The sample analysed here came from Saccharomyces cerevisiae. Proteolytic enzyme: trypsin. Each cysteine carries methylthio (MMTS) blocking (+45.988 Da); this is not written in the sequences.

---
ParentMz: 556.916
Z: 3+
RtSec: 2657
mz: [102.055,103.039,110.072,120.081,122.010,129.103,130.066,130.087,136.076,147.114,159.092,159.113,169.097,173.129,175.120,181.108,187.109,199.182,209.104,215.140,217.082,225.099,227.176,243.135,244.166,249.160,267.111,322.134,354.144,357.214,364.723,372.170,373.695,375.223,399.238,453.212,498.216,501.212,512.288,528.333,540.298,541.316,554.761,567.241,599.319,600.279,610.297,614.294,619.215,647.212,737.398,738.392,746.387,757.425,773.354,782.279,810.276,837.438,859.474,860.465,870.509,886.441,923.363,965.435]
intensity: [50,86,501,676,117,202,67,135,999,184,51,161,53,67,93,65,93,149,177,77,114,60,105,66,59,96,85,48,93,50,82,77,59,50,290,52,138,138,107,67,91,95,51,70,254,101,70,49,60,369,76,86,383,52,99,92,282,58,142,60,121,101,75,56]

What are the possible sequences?
HAMTGCYLFSHEVK
ID confidence: near certain, 99%

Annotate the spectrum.
  136.076 imm Y
  120.081 imm F
  110.072 imm H
  746.387 y_6+
  647.212 b_6+
  810.276 b_7+
  599.319 y_5+
  129.103 y_1-H2O+
  147.114 y_1+
  209.104 b_2+
  859.474 y_7+
  498.216 b_5+
  501.212 int. FSHE
  130.087 y_1-NH3+
  512.288 y_4+
  354.144 int. SHE
  782.279 a_7+
  267.111 int. HE
  372.170 int. FSH
  923.363 b_8+
  181.108 a_2+
  225.099 int. SH
  619.215 a_6+
  373.695 y_6++
  453.212 int. SHEV
  375.223 y_3+
  357.214 y_3-H2O+
  102.055 imm E
  322.134 b_3-H2O+